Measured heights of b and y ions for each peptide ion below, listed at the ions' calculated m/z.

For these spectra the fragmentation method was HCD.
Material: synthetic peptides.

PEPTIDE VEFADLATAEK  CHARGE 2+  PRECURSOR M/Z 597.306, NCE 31
    147.113 / 66 y1
    229.118 / 100 b2
    347.193 / 26 y3
    376.187 / 8 b3
    448.240 / 24 y4
    483.251 / 13 y9++
    519.277 / 23 y5
    632.361 / 20 y6
    747.388 / 43 y7
    818.425 / 40 y8
    965.494 / 97 y9
    1094.536 / 13 y10

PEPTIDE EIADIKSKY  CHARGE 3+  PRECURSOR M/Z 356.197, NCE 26
    182.081 / 9 y1
    243.134 / 1 b2
    263.155 / 2 y4++
    310.176 / 2 y2
    314.171 / 1 b3
    319.697 / 53 y5++
    377.211 / 28 y6++
    397.208 / 13 y3
    412.729 / 100 y7++
    429.198 / 1 b4
    443.256 / 1 b8++
    469.271 / 4 y8++
    525.303 / 22 y4
    638.387 / 8 y5
    753.414 / 4 y6
    824.451 / 1 y7

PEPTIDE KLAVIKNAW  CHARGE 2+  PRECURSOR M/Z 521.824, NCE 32
    205.097 / 43 y1
    242.186 / 54 b2
    276.134 / 23 y2
    313.223 / 14 b3
    390.177 / 10 y3
    412.292 / 31 b4
    419.779 / 13 b8++
    518.272 / 73 y4
    525.376 / 31 b5
    631.356 / 58 y5
    653.471 / 17 b6
    730.425 / 25 y6
    767.514 / 5 b7
    801.462 / 100 y7
    838.551 / 22 b8
    914.546 / 36 y8

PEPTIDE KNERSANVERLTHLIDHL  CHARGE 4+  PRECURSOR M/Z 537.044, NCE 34
    132.102 / 58 y1
    269.161 / 42 y2
    305.682 / 2 y5++
    374.211 / 6 y6++
    384.188 / 22 y3
    395.543 / 2 b10+++
    400.704 / 5 b7++
    449.258 / 2 y11+++
    487.272 / 2 y12+++
    497.272 / 50 y4
    512.606 / 20 b13+++
    528.289 / 34 b4
    550.301 / 10 b14+++
    559.327 / 4 y9++
    587.995 / 6 b15+++
    591.995 / 4 y15+++
    592.810 / 5 b10++
    610.356 / 15 y5
    615.321 / 8 b5
    623.849 / 5 y10++
    626.338 / 74 b16+++
    635.010 / 12 y16+++
    672.024 / 10 b17+++
    673.024 / 100 y17+++
    686.358 / 6 b6
    699.876 / 9 b12++
    730.404 / 7 y12++
    747.415 / 6 y6
    768.406 / 44 b13++
    824.948 / 7 b14++
    881.490 / 5 b15++
    939.003 / 18 b16++

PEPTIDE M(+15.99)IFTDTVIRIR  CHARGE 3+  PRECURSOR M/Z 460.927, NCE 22
    175.119 / 1 y1
    261.127 / 9 b2
    379.256 / 8 y6++
    408.195 / 2 b3
    436.769 / 4 y7++
    487.293 / 20 y8++
    560.827 / 100 y9++
    617.369 / 9 y10++

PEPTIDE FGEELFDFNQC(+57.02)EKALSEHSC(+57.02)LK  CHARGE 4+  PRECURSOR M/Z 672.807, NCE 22
    147.113 / 7 y1
    205.097 / 26 b2
    334.140 / 27 b3
    463.182 / 20 b4
    507.260 / 3 y4
    576.266 / 21 b5
    617.622 / 19 y15+++
    644.318 / 12 y5
    651.330 / 9 y11++
    655.965 / 58 y16+++
    704.987 / 100 y17+++
    731.345 / 6 y12++
    742.682 / 53 y18+++
    785.696 / 38 y19+++
    828.711 / 27 y20+++
    838.362 / 6 b7
    847.718 / 43 y21+++
    983.443 / 8 y16++

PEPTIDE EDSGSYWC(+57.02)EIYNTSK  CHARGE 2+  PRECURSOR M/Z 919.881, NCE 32
    147.113 / 45 y1
    234.145 / 54 y2
    245.077 / 44 b2
    332.109 / 12 b3
    335.193 / 54 y3
    449.235 / 60 y4
    476.162 / 27 b5
    612.299 / 100 y5
    639.226 / 16 b6
    725.383 / 43 y6
    854.425 / 26 y7
    1014.456 / 22 y8
    1200.535 / 18 y9

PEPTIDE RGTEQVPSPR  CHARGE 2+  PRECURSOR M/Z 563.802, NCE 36
    175.119 / 49 y1
    214.130 / 2 b2
    272.172 / 26 y2
    286.643 / 5 b5++
    315.178 / 4 b3
    336.177 / 2 b6++
    359.204 / 5 y3
    384.704 / 2 b7++
    444.220 / 37 b4
    456.257 / 51 y4
    572.279 / 52 b5
    671.347 / 100 b6
    683.383 / 47 y6
    812.426 / 14 y7
    855.432 / 71 b8
    913.474 / 17 y8
    952.485 / 13 b9
    970.495 / 80 y9

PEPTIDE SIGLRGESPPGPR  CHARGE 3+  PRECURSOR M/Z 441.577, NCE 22
    175.119 / 1 y1
    201.123 / 6 b2
    213.627 / 1 y4++
    258.145 / 1 b3
    262.153 / 5 y5++
    272.172 / 1 y2
    305.669 / 1 y6++
    329.193 / 1 y3
    357.201 / 1 b7++
    400.717 / 1 b8++
    426.246 / 6 y4
    449.243 / 1 b9++
    476.752 / 1 y9++
    523.299 / 2 y5
    527.330 / 1 b5
    533.294 / 2 y10++
    561.804 / 100 y11++
    610.331 / 1 y6
    618.346 / 1 y12++
    713.394 / 1 b7
    796.395 / 1 y8
    800.426 / 3 b8

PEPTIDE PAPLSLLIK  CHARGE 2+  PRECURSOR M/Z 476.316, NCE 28
    147.113 / 10 y1
    169.097 / 46 b2
    260.197 / 6 y2
    266.150 / 2 b3
    373.281 / 4 y3
    379.234 / 1 b4
    392.271 / 100 y7++
    427.789 / 4 y8++
    486.365 / 2 y4
    573.397 / 19 y5
    579.350 / 3 b6
    686.481 / 10 y6
    692.434 / 6 b7
    783.534 / 99 y7
    805.518 / 1 b8
    854.571 / 17 y8

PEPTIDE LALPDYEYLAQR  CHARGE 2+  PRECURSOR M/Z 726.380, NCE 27
    175.119 / 3 y1
    185.128 / 46 b2
    298.213 / 11 b3
    303.178 / 3 y2
    374.215 / 7 y3
    395.265 / 1 b4
    471.738 / 1 y7++
    487.299 / 6 y4
    510.292 / 1 b5
    529.251 / 1 y8++
    577.777 / 100 y9++
    634.320 / 31 y10++
    650.362 / 11 y5
    673.356 / 1 b6
    779.405 / 7 y6
    802.398 / 1 b7
    942.468 / 10 y7
    965.461 / 1 b8
    1057.495 / 8 y8
    1078.546 / 1 b9
    1149.583 / 1 b10
    1154.548 / 52 y9
    1267.632 / 2 y10
    1338.669 / 1 y11